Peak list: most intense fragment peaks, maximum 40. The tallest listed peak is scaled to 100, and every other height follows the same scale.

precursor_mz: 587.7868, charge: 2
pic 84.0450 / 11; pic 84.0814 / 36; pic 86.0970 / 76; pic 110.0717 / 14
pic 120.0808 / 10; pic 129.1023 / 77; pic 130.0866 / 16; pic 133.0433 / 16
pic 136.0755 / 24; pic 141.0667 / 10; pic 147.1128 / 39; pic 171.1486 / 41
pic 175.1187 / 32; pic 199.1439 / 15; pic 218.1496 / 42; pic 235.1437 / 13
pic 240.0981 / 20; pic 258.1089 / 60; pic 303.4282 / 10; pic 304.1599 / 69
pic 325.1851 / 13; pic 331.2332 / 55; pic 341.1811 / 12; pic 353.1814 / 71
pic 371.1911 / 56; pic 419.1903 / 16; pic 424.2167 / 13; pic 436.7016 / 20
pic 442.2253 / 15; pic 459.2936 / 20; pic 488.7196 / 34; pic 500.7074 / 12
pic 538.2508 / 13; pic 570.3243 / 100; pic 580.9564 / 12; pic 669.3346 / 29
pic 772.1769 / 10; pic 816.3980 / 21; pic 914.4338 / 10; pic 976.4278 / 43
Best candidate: VVC[Carbamidomethyl]FHLDER
ID confidence: very high
Modifications: carbamidomethylation on C3
Calculated monoisotopic mass: 1173.5601 Da
Error: -0.9 ppm
Bond coverage: 7 of 8
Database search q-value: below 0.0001
Precursor neutral mass: 1173.559 Da
Residues the ladder does not order: H5-L6
What each peak is: 84.0450 [imm. E-H2O], 86.0970 [imm. L/I], 110.0717 [imm. H], 120.0808 [imm. F], 133.0433 [imm. C(cam)], 171.1486 [a2], 175.1187 [y1], 199.1439 [b2], 304.1599 [y2], 419.1903 [y3], 488.7196 [y7^2], 538.2508 [y8^2], 669.3346 [y5], 816.3980 [y6], 976.4278 [y7]

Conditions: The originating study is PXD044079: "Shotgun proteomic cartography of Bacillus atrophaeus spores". The material is from Bacillus atrophaeus ATCC 9372. The sample: strain: ATCC 9372; material: spores; extract: SDS-PAGE single band, trypsin digest. The digestion used trypsin. Data acquired on Q Exactive HF.